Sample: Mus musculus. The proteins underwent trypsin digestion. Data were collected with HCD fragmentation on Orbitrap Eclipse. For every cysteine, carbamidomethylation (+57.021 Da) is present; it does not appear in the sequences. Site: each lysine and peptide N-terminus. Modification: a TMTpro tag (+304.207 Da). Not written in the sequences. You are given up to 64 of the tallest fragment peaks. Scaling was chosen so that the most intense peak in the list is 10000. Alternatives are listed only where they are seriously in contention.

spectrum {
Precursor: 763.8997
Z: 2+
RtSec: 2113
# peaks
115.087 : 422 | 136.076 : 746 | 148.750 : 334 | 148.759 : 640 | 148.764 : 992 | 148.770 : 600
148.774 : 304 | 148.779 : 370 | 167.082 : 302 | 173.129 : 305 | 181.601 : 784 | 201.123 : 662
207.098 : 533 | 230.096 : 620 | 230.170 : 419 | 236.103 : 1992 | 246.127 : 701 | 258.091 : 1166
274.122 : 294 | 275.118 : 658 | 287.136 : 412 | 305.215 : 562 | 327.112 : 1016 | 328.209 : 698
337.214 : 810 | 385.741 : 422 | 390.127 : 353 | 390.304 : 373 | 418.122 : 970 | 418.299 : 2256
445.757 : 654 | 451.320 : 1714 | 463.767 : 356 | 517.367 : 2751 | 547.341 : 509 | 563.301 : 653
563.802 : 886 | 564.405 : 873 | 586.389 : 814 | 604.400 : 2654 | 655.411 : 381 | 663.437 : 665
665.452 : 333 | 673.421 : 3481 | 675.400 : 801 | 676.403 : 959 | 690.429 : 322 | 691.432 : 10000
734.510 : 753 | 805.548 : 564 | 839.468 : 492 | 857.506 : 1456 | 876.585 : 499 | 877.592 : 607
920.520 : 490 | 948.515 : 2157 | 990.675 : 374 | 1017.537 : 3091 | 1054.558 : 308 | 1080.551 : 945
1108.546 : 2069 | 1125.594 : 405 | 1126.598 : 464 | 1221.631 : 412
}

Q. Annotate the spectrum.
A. 207.098 = y2+ +TS, 418.299 = b1+ +L, 517.367 = b2+ +V, 604.400 = b3+ +S, 691.432 = b4+ +S, 948.515 = b6+ +PC, 1108.546 = b7+ +C, 1221.631 = b8+ +I, 586.389 = b3-H2O+, 673.421 = b4-H2O+, 390.304 = a1+, 663.437 = a4+, 920.520 = a6+, 1080.551 = a7+, 173.129 = int. VT-CO, 201.123 = int. VT, 230.096 = int. PC-CO, 246.127 = int. CI-CO, 258.091 = int. PC, 274.122 = int. CI, 418.122 = int. PCC, 305.215 = tag ion

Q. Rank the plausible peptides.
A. LVSSPCCIVTS (near certain, 99%)

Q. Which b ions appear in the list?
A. b1, b2, b3, b4, b6, b7 and b8.